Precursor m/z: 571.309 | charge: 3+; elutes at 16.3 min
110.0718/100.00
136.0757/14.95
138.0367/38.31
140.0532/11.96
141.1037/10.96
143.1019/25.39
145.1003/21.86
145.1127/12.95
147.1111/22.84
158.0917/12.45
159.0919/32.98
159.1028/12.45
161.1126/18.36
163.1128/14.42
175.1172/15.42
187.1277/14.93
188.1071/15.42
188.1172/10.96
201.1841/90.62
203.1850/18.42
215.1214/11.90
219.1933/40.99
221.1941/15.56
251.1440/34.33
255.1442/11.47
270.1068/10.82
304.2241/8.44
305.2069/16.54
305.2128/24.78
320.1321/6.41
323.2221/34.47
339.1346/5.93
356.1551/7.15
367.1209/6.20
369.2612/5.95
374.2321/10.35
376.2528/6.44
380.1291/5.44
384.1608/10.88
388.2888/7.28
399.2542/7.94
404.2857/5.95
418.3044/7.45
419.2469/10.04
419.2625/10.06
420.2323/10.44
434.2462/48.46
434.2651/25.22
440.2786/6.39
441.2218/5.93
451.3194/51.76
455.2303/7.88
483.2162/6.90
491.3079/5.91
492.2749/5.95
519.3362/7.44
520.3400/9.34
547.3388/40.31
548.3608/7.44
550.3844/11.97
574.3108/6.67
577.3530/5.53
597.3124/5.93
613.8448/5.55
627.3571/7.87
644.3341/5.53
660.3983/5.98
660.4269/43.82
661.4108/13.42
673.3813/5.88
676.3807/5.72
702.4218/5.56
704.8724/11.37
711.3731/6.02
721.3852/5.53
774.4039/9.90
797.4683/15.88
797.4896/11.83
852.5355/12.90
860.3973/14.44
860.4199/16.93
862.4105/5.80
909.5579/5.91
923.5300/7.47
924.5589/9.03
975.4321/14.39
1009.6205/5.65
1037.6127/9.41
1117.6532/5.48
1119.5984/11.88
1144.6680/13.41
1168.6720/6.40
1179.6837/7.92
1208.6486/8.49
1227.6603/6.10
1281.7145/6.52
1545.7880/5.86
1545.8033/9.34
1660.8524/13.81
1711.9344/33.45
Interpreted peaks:
175.1172  y1 +R
644.3341  y4 +WWP
860.3973  y6 +ES
975.4321  y7 +N(deam)
369.2612  b1 2+ +(itraq8)-K(itraq8)
852.5355  b2 +N(deam)
158.0917  y1-NH3
255.1442  y2-NH3
441.2218  y3-NH3
1711.9344  precursor
159.0919  immonium W
305.2128  cleaved tag
Top candidate: (itraq8)-K(itraq8)N(deam)ESWWPR (weak, 40%)
Neutral mass: 1710.905 Da

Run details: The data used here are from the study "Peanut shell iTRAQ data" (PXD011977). The analysed material came from Arachis hypogaea. The sample: run type: fraction series; material: shell; extract: high-pH reversed-phase peptide fraction; itraq channels: mixed treatment conditions. Proteolysis was carried out with trypsin. Spectra were acquired on TripleTOF 5600.